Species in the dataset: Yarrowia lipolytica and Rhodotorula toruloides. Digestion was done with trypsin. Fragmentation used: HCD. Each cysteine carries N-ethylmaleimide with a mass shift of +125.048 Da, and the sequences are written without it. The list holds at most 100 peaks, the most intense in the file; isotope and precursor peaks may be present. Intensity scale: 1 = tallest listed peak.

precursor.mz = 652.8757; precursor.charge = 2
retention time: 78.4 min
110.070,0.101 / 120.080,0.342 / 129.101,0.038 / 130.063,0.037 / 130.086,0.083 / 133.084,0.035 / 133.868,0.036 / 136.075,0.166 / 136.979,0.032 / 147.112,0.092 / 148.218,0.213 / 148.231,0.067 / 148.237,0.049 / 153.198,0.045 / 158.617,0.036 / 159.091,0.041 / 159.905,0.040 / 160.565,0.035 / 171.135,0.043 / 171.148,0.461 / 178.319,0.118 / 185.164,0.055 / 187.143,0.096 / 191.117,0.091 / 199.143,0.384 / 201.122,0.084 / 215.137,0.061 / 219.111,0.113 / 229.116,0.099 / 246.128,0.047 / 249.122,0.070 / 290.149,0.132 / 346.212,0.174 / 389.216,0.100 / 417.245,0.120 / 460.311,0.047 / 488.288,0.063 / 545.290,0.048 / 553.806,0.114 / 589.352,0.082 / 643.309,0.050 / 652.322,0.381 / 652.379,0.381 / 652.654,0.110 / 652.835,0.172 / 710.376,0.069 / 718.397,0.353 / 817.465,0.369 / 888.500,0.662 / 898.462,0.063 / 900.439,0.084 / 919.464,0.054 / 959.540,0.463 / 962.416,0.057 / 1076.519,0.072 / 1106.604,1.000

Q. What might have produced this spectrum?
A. VVFAAVEESILK, probability 99%

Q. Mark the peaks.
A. 147.112 y1, 460.311 y4, 589.352 y5, 718.397 y6, 817.465 y7, 888.500 y8, 959.540 y9, 1106.604 y10, 553.806 y10++, 199.143 b2, 346.212 b3, 417.245 b4, 488.288 b5, 129.101 y1-H2O, 130.086 y1-NH3, 545.290 y10-NH3++, 171.148 a2, 191.117 int FA-CO, 201.122 int SI, 219.111 int FA, 229.116 int VE, 290.149 int FAA, 389.216 int VFAA, 120.080 imm(F)

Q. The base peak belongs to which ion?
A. Ion y10 is the peak at m/z 1106.604: the last 10 residues (FAAVEESILK), charge 1+.

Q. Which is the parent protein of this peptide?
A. G-protein alpha subunit-domain containing protein (AAT19DRAFT_16215, A0A2T0A616, Rhodotorula toruloides), residues 433 to 444; it is shared, with other genes numbering 3.